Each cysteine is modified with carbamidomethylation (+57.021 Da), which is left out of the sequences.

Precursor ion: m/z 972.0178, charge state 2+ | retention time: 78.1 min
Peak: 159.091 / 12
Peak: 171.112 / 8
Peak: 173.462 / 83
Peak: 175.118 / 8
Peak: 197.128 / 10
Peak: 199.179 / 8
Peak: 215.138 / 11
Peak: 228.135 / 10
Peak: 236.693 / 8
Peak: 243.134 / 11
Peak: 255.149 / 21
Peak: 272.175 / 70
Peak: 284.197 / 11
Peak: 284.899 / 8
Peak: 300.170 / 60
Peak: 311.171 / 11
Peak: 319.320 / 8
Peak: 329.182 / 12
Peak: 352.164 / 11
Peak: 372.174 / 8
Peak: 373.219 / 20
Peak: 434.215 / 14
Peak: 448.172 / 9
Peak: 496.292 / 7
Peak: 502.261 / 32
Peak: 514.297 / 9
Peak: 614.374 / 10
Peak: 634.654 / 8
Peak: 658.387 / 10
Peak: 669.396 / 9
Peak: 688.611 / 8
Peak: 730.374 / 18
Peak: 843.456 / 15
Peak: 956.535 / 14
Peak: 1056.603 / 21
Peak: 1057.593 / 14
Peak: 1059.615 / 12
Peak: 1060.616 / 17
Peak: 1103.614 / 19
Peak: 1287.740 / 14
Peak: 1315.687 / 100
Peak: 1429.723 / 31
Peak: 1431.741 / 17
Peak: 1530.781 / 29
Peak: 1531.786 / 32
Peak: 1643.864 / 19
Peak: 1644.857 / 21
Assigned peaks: 175.118 y1, 373.219 y3, 502.261 y4, 730.374 y6, 843.456 y7, 956.535 y8, 1103.614 y9, 1315.687 y11, 1429.723 y12, 1530.781 y13, 1643.864 y14, 300.170 b2, 514.297 b4, 496.292 b4-H2O, 272.175 a2, 197.128 int LT-H2O, 215.138 int LT, 311.171 int LTN-H2O, 329.182 int LTN, 159.091 imm W, 1531.786 y13 13C, 1644.857 y14 13C
Putative peptide: WLLTNPDFIILDEPTR
Probability: 50%
Not ruled out: WLLTNPDFLILDEPTR 50%
These differ only by I and L, which have the same mass.
Neutral mass: 1942.021 Da

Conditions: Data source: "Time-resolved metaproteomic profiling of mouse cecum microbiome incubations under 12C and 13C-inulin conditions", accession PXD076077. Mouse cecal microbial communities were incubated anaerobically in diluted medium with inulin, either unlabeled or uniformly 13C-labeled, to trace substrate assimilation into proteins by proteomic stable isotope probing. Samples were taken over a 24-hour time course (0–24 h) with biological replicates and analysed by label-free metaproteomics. Cecal microbial cells incubated anaerobically at 37 °C in 10-fold diluted Gifu medium with 4 g/l inulin or U-13C-inulin; proteins trypsin-digested; label-free DDA LC-MS/MS on Orbitrap Fusion. For digestion, trypsin was used. For these measurements the instrument was Orbitrap Fusion and fragmentation was done by HCD.